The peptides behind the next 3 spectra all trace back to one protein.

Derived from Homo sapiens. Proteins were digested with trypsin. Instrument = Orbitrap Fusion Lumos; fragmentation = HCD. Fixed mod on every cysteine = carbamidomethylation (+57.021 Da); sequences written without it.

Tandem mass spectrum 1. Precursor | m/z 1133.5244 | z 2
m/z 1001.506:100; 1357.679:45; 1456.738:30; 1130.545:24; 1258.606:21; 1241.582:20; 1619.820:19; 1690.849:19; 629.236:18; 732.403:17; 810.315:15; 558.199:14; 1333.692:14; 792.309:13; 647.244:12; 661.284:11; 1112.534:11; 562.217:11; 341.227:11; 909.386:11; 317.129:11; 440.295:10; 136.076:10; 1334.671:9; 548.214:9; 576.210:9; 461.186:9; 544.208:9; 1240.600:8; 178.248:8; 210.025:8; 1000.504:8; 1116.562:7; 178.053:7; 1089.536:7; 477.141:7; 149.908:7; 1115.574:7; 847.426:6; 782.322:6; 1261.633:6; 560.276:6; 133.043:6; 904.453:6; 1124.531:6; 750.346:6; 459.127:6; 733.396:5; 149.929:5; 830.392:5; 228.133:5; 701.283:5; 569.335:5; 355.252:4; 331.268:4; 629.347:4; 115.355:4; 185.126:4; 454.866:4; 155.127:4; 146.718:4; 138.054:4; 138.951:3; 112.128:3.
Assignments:
- 155.127: y1
- 341.227: y3
- 440.295: y4
- 569.335: y5
- 732.403: y6
- 847.426: y7
- 904.453: y8
- 1001.506: y9
- 1130.545: y10
- 1258.606: y11
- 1357.679: y12
- 1456.738: y13
- 1619.820: y14
- 1690.849: y15
- 477.141: b5
- 576.210: b6
- 647.244: b7
- 810.315: b8
- 909.386: b9
- 830.392: y7-17
- 1112.534: y10-18
- 1240.600: y11-18
- 1241.582: y11-17
- 459.127: b5-18
- 558.199: b6-18
- 629.236: b7-18
- 792.309: b8-18
- 548.214: a6
- 1124.531: precursor-18^2
- 228.133: int VQ
- 317.129: int CGV
- 562.217: int PGDYE
- 661.284: int PGDYEV
- 133.043: imm(C(cam))
- 136.076: imm(Y)
ID: DGSCGVAYVVQEPGDYEVSVK(+8), secure, 99%

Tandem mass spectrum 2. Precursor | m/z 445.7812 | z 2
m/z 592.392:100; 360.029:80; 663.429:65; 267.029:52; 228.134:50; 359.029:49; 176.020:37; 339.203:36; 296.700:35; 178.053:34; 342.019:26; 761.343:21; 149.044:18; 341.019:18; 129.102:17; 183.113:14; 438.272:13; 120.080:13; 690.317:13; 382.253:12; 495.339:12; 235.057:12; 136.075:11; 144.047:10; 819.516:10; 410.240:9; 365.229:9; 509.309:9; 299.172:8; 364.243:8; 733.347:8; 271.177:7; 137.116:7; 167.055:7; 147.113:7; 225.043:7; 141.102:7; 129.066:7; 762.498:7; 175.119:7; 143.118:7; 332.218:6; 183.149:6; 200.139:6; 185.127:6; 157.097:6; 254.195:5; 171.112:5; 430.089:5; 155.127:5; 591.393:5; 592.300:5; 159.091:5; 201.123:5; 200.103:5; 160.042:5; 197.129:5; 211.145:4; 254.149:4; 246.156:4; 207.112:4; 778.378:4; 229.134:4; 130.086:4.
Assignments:
- 155.127: y1
- 254.195: y2
- 382.253: y3
- 495.339: y4
- 592.392: y5
- 296.700: y5^2
- 663.429: y6
- 332.218: y6^2
- 762.498: y7
- 819.516: y8
- 129.066: b2
- 228.134: b3
- 299.172: b4
- 509.309: b6
- 137.116: y1-18
- 364.243: y3-18
- 365.229: y3-17
- 200.139: a3
- 271.177: a4
- 339.203: int PLQ
- 410.240: int APLQ
- 438.272: int PLQV
ID: AGVAPLQVK(+8), secure, 99%

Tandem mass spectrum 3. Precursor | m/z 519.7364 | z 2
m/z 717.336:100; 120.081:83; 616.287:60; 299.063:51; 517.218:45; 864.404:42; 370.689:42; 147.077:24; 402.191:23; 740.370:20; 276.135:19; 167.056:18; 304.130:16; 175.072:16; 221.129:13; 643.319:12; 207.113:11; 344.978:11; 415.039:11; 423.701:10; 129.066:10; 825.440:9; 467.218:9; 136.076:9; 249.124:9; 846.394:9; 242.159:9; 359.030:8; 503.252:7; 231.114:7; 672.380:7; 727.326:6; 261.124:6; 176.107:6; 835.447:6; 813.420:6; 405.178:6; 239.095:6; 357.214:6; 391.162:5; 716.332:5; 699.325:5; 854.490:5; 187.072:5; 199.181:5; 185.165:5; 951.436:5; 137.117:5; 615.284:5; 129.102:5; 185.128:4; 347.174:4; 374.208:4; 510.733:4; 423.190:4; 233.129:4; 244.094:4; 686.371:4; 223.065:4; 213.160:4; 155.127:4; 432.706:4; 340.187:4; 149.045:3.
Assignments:
- 155.127: y1
- 242.159: y2
- 402.191: y3
- 517.218: y4
- 616.287: y5
- 717.336: y6
- 864.404: y7
- 432.706: y7^2
- 951.436: y8
- 175.072: b2
- 423.190: b4
- 137.117: y1-18
- 699.325: y6-18
- 846.394: y7-18
- 423.701: y7-18^2
- 467.218: y8-18^2
- 304.130: b3-18
- 405.178: b4-18
- 147.077: a2
- 510.733: precursor-18^2
- 221.129: int FT-28
- 231.114: int FT-18
- 249.124: int FT
- 120.081: imm(F)
ID: SSFTVDCSK(+8), secure, 99%

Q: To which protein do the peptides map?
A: Filamin-A (FLNA, P21333).